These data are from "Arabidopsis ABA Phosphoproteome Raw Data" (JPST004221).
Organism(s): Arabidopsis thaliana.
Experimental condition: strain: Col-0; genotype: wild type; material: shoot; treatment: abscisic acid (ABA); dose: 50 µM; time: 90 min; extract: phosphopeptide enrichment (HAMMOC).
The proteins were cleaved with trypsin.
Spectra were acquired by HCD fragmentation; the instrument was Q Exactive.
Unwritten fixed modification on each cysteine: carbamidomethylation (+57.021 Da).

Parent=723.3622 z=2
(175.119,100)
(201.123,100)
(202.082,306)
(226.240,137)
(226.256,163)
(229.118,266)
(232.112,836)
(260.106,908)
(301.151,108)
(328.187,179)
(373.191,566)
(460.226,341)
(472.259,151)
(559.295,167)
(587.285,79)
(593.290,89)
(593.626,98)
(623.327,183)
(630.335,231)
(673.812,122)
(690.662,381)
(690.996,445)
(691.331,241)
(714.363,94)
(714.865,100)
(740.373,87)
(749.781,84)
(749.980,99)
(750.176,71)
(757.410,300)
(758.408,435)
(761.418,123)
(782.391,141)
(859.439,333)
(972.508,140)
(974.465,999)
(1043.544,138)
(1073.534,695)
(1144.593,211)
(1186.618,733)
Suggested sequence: CVLVDTQAVGNNR
Probability correct: 99%
Precursor error: +0.4 ppm
Backbone bonds with an ion: 8 of 12
Peak identities:
175.119  y1
232.112  a2
260.106  b2
301.151  TQA internal
328.187  LVD internal
373.191  b3
460.226  y4
472.259  b4
559.295  y5
587.285  b5
630.335  y6
714.363  p-H2O(2+)
714.865  p-H2O(2+)+i
859.439  y8
974.465  y9
1073.534  y10
1186.618  y11